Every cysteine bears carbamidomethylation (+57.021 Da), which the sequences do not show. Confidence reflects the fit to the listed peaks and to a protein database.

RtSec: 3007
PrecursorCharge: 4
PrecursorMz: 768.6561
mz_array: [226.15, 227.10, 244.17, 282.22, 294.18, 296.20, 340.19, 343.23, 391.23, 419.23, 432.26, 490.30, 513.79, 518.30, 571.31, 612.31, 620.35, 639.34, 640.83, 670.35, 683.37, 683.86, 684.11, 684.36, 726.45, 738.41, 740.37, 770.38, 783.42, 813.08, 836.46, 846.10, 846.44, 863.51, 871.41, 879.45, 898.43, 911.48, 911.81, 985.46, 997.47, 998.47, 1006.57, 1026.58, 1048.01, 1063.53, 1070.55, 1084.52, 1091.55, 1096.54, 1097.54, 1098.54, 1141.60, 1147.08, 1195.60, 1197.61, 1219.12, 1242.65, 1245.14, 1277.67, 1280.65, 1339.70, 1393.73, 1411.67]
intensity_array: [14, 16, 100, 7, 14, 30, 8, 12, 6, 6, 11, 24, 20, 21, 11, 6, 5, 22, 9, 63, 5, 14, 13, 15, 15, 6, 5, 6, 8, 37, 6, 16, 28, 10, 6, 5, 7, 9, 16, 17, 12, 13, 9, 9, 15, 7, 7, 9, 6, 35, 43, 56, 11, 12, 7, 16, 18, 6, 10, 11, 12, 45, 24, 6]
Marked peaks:
| m/z | ion |
|---|---|
| 244.17 | y2 +PK |
| 343.23 | y3 +V |
| 726.45 | y7 |
| 863.51 | y8 +H |
| 432.26 | y8++ |
| 1026.58 | y9 +Y |
| 513.79 | y9++ |
| 1141.60 | y10 +N(deam) |
| 571.31 | y10++ |
| 1242.65 | y11 +T |
| 1339.70 | y12 +P |
| 670.35 | y12++ |
| 1063.53 | y19++ |
| 1219.12 | y22++ +PTI |
| 813.08 | y22+++ |
| 846.10 | y23+++ +V |
| 911.48 | y25+++ +PV |
| 683.86 | y25++++ |
| 227.10 | b2 +EP |
| 340.19 | b3 +I |
| 226.15 | y2-H2O |
| 419.23 | b4-H2O |
| 518.30 | b5-H2O |
| 1096.54 | b20-NH3++ |
| 296.20 | int. PVV |
| 612.31 | int. PTIHY |
| 740.37 | int. PTIHYQ |
| 684.11 | y25++++ M+1 |
| 684.36 | y25++++ M+2 |
| 846.44 | y23+++ M+1 |
| 911.81 | y25+++ M+1 |
Proposed peptide: EPIPVVPTIHYQMGGIPTN(deam)YHGQVVVPK [strong, 90%]
Chemical formula: C142H219N35O39S; Theoretical neutral mass: 3070.5950 Da; Precursor error: +0.1 ppm; Share of listed intensity explained: 60%; Protein: Succinate dehydrogenase flavoprotein subunit (sdhA, Q0K8F9); Protein's organism: Cupriavidus necator; Order taken from the database: E1-P2, P4-V5, P7-I9, H10-I16, G22-V25, P27-K28

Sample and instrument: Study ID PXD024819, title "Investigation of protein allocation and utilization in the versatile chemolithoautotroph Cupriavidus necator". Biological source: Cupriavidus necator H16. The sample: strain: H16 (DSM 428); genome: GCA_000009285.2; material: whole cells; setting: chemostat steady state; medium: minimal medium, ammonium limitation (fructose carbon source); dilution rate: 0.25 per hour. Digestion enzyme: trypsin. Note that the data were acquired on Q Exactive HF with HCD fragmentation.